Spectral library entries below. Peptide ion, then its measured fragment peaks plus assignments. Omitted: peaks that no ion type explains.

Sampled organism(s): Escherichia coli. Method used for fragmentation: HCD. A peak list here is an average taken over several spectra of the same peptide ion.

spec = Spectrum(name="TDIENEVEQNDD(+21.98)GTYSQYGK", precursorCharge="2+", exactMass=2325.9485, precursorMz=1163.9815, moz=[101.0704,129.1026,130.0862,136.0760,147.1133,186.1234,189.0867,204.1345,216.0983,217.0822,243.1348,330.1655,367.1967,459.2104,478.2279,556.2258,582.2885,1040.4252,1155.4731,1397.5591,1424.5317,1526.6146,1868.7426], i=[140,505,265,786,377,112,203,999,304,844,214,339,764,218,241,144,163,161,167,237,391,252,149], assignment=["Q immonium","y1-H2O","y1-NH3","Y immonium","y1","y2-H2O","a2","y2","internal-SQ","b2","internal-IE","b3","y3","b4","y4-NH3","b5-NH3","y5","y9","y10","y12","b12","y13","y16"])
How sure: secure